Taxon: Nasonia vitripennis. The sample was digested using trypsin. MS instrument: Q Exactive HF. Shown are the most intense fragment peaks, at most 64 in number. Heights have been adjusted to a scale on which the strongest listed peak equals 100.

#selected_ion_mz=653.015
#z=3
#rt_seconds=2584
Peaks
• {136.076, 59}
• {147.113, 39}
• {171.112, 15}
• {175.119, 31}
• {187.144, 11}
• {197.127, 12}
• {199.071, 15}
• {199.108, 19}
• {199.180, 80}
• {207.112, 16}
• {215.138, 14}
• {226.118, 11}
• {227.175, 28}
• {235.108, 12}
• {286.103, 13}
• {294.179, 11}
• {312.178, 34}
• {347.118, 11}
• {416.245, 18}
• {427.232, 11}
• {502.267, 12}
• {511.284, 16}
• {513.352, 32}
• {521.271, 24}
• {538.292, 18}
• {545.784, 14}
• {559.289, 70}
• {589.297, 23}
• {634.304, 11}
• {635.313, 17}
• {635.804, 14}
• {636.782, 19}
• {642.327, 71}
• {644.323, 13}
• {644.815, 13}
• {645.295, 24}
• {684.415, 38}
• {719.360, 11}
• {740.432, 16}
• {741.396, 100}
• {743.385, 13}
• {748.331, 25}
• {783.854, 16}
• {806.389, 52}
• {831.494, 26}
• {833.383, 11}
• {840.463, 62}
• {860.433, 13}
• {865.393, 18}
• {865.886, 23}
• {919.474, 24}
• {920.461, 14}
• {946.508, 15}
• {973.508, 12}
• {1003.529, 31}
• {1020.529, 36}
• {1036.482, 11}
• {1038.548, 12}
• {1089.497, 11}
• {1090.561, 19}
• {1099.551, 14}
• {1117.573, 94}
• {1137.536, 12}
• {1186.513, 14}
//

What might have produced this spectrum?
KGEPVMVVPTISDEEAKK (almost certain)

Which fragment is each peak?
y1 147.11
y6 719.36
y7 806.39
y8 919.47
y9 1020.53
y10 1117.57
y10^2+ 559.29
b5 511.28
b6 642.33
b7 741.40
b8 840.46
y10-18 1099.55